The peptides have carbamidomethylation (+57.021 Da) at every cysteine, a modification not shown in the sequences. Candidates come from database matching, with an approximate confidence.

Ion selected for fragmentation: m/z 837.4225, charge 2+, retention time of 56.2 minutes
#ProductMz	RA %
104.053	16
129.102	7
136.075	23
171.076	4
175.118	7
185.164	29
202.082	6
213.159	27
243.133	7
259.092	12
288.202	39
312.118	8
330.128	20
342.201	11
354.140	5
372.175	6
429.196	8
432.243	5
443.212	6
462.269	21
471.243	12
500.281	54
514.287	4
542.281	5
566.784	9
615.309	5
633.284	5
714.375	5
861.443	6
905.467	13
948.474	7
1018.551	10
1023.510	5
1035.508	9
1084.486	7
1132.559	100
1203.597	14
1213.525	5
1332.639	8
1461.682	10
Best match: VIEEAPSSFVDPDLR
ID confidence: 0.99
PTMs: none
Theoretical neutral mass: 1672.8308 Da
Precursor error: -0.2 ppm
Backbone bonds with an ion: 12 of 14
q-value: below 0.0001
Observed mass: 1672.830 Da
Order not fixed by the main ion series: V1-I2, P12-D13
Fragment assignments:
175.118  y1
185.164  a2
213.159  b2
243.133  int(IE)
259.092  int(EE)
288.202  y2
312.118  int(EEA-H2O)
330.128  int(EEA)
342.201  b3
372.175  int(IEE)
443.212  int(IEEA)
471.243  b4
500.281  y4
514.287  a5
542.281  b5
566.784  y10++
615.309  y5
633.284  int(PSSFVD)
714.375  y6
861.443  y7
948.474  y8
1035.508  y9
1132.559  y10
1203.597  y11
1332.639  y12
1461.682  y13

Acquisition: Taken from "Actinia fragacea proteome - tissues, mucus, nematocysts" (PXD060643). The biological material was derived from Actinia fragacea. Experimental condition: material: nematocysts; extract: SDT buffer protein extract, trypsin digest. The digesting enzyme was trypsin. Instrument = Q Exactive HF.